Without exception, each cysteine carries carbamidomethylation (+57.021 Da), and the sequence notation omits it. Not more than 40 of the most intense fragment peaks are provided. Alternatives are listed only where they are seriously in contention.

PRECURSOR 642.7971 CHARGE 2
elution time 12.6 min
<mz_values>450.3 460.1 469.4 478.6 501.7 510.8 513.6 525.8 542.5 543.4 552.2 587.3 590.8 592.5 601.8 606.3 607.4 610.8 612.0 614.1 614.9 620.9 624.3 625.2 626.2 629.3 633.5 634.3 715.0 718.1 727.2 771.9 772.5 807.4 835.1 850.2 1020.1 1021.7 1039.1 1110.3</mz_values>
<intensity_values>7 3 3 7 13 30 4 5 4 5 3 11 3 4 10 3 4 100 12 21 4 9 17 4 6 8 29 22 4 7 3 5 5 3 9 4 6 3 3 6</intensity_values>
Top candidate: TYTM[Oxidation]GQHGFAR (confident)
PTMs: oxidation on M4 | Elemental formula: C55H81N17O17S | Monoisotopic mass: 1283.5717 Da | Mass error: +6.2 ppm | Explained intensity: 27% | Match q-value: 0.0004 | Organism: Trichococcus patagoniensis
Marked peaks:
450.3: y4
587.3: y5
460.1: y8²⁺
510.8: y9²⁺
835.1: b7
1110.3: b10
501.7: y9-H2O²⁺
552.2: b5-H2O
633.5: p-H2O²⁺

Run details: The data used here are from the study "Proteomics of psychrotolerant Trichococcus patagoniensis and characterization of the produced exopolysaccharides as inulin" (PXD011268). Derived from Trichococcus patagoniensis. Proteins were proteolysed with trypsin. MS instrument: LTQ Orbitrap | fragmentation: CID. Expect fragment mass errors of up to 0.5 m/z.